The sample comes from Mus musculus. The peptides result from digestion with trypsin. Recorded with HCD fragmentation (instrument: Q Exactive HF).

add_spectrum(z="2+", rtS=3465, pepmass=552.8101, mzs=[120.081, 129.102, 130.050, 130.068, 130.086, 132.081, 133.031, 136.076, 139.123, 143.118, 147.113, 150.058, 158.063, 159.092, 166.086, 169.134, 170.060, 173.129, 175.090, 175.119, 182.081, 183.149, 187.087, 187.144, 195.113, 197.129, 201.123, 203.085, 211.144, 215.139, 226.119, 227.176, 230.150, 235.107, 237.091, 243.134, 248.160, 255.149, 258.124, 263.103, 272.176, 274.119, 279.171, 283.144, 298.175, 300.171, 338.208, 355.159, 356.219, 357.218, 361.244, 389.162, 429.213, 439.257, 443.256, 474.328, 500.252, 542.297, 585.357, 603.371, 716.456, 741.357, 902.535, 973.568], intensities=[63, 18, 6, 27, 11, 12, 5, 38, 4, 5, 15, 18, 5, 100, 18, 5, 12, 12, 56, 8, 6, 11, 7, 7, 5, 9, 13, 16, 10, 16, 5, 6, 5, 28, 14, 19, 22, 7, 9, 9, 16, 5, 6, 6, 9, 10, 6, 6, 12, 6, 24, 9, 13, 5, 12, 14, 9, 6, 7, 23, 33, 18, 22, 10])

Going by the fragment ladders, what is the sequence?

Precursor record: m/z 552.8101 | charge 2+ | neutral mass 1103.606 Da.

y series from the C-terminal end, starting value H2O + H+ (19.018):
y1 147.113: +128.095 = K
y2 248.160: +101.047 = T
y3 361.244: +113.084 = L/I
y4 474.328: +113.084 = L/I
y5 603.371: +129.043 = E
y6 716.456: +113.085 = L/I
y7 902.535: +186.079 = W
y8 973.568: +71.033 = A
From the final y ion to the full peptide (MH+): 131.04 = M

Beginning at a proton (1.007), read the b ions from the N-terminus:
b2 203.085: +202.078 = tentatively A + M, or C + V, or D + S, or T + T, order unknown
b3 389.162: +186.077 = W

The match is the peptide MAWLEILTK. Its calculated mass is 1103.605 Da. Telling L from I takes more than these masses.

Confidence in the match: confident, 99%
Labelled peaks:
129.10: y1-H2O
130.09: y1-NH3
147.11: y1
159.09: imm. W
175.09: a2
187.14: int(LT-CO)
197.13: int(LT-H2O)
203.09: b2
215.14: int(LT)
227.18: int(IL)
230.15: y2-H2O
243.13: int(LE)
248.16: y2
258.12: int(AW)
272.18: int(WL-CO)
300.17: int(WL)
338.21: int(LEI-H2O)
356.22: int(LEI)
361.24: y3
389.16: b3
429.21: int(WLE)
443.26: y7-NH3²⁺
474.33: y4
500.25: int(AWLE)
542.30: int(WLEI)
585.36: y5-H2O
603.37: y5
716.46: y6
902.54: y7
973.57: y8